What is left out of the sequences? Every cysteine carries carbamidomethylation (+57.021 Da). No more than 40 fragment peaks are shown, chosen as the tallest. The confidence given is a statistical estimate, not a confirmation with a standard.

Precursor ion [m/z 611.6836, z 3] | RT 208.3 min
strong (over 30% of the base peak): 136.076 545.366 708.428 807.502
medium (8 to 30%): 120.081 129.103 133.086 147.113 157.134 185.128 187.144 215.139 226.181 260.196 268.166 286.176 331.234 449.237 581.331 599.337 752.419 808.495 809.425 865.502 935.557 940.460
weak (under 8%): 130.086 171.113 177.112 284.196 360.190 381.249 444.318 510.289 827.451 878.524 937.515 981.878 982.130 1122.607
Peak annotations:
147.11,y(1)+ +K
260.20,y(2)+ +L
331.23,y(3)+ +A
444.32,y(4)+ +L
545.37,y(5)+ +T
708.43,y(6)+ +Y
807.50,y(7)+ +V
935.56,y(9)+ +GA
185.13,b(2)+ +LA
286.18,b(3)+ +T
599.34,b(6)+ +IEA
827.45,b(8)+ +LD
129.10,y(1)-H2O+
130.09,y(1)-NH3+
268.17,b(3)-H2O+
381.25,b(4)-H2O+
510.29,b(5)-H2O+
581.33,b(6)-H2O+
157.13,a(2)+
171.11,internal-AV
187.14,internal-TI-CO
215.14,internal-TI
449.24,internal-YTLA
136.08,imm Y
Call: LATIEALDAGAVYTLALK (prob. 0.99)
Modifications: none
Chemical formula: C84H141N19O26
Theoretical neutral mass: 1832.0295 Da
Mass error: -0.3 ppm
Explained intensity: 69%
Source protein: Cytosolic 10-formyltetrahydrofolate dehydrogenase (ALDH1L1, O75891)
Location: 503-520

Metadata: The biological source of the sample is Homo sapiens. Conditions of this sample: method: Q Exactive, LC-MS/MS. For these spectra the fragmentation method was HCD.